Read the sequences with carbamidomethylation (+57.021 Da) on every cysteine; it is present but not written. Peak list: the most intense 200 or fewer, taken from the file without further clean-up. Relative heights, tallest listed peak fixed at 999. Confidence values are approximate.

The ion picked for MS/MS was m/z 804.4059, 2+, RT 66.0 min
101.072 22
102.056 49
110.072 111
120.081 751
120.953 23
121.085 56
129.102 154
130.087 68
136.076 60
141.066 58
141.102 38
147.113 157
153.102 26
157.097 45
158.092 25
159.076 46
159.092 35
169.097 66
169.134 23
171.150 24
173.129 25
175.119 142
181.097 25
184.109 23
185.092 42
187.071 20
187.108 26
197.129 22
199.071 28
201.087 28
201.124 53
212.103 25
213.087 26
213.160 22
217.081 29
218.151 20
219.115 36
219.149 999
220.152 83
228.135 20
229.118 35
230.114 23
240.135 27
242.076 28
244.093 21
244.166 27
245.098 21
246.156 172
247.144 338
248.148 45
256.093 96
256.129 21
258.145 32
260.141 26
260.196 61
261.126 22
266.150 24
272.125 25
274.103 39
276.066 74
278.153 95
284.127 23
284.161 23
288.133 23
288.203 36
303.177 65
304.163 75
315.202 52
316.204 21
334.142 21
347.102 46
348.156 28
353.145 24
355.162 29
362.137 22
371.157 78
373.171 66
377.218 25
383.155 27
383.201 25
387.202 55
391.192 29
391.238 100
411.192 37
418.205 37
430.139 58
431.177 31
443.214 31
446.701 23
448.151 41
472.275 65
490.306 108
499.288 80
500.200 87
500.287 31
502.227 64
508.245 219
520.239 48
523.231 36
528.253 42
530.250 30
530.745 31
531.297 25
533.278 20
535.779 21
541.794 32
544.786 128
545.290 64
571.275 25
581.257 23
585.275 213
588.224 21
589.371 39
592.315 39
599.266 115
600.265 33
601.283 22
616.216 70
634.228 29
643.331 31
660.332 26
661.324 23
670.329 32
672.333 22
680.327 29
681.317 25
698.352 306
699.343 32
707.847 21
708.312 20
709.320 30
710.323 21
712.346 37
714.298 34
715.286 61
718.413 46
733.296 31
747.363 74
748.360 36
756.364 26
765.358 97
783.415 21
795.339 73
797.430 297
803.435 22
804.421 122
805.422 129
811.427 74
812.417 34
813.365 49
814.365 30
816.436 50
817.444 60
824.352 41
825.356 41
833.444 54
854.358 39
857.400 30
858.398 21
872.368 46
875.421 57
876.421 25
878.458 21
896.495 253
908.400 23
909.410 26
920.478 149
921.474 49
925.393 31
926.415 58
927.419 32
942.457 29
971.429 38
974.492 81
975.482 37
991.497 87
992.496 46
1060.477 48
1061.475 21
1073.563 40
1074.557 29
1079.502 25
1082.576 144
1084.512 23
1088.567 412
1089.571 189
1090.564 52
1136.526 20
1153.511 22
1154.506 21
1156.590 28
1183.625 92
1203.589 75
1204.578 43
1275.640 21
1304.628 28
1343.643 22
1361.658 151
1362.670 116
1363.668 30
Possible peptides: {"FVGTDPASDEVVLMK": "99%"}
Mods: none | Theoretical neutral mass: 1606.7913 Da | Explained intensity: 50% | Cleavages seen: 13 of 14 | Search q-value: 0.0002 | Source protein: Golgi-specific brefeldin A-resistance guanine nucleotide exchange factor 1 (GBF1, Q92538) | Residues: 121-135 | Protein's organism: Homo sapiens | Measured neutral mass: 1606.797 Da | Stretches of unproven order: F1-V2
Annotated peaks: 102.056 (immonium E), 120.081 (immonium F), 121.085 (immonium F iso1), 129.102 (y1-H2O), 130.087 (y1-NH3), 141.066 (GT-H2O internal), 141.102 (PA-CO internal), 147.113 (y1), 157.097 (VG internal), 159.076 (GT internal), 169.097 (PA internal), 185.092 (DP-CO internal), 199.071 (TD-H2O internal), 201.124 (EV-CO internal), 213.087 (DP internal), 213.160 (VL internal), 217.081 (TD internal), 219.149 (a2), 220.152 (a2 iso1), 229.118 (EV internal), 240.135 (VGT-H2O internal), 247.144 (b2), 248.148 (b2 iso1), 256.093 (GTD-H2O internal), 256.129 (PAS internal), 258.145 (VGT internal), 260.141 (y2-H2O), 261.126 (y2-NH3), 274.103 (GTD internal), 278.153 (y2), 304.163 (b3), 371.157 (GTDP internal), 373.171 (VGTD internal), 387.202 (b4-H2O), 391.238 (y3), 431.177 (SDEV internal), 443.214 (DEVV internal), 490.306 (y4), 500.200 (PASDE internal), 502.227 (b5-H2O), 520.239 (b5), 535.779 (y10-H2O^2), 544.786 (y10^2), 545.290 (y10^2 iso1), 589.371 (y5), 599.266 (PASDEV internal), 600.265 (PASDEV internal iso1), 670.329 (b7-H2O), 672.333 (y13-H2O^2), 718.413 (y6), 833.444 (y7), 872.368 (b9-H2O), 920.478 (y8), 921.474 (y8 iso1), 974.492 (y9-NH3), 991.497 (y9), 992.496 (y9 iso1), 1088.567 (y10), 1089.571 (y10 iso1), 1203.589 (y11), 1304.628 (y12), 1343.643 (y13-H2O), 1361.658 (y13), 1362.670 (y13 iso1), 1363.668 (y13 iso2)

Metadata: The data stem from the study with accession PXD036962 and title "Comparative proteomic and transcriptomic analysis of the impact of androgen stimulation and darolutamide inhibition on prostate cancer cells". The sample was taken from Homo sapiens. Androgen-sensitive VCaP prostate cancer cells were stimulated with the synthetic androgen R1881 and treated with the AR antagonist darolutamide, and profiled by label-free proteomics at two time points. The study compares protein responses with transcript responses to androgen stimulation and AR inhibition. Sample conditions: strain: VCaP; material: prostate cancer cell line. Proteolytic enzyme: trypsin. The instrument was Q Exactive Plus, and the fragmentation method was HCD.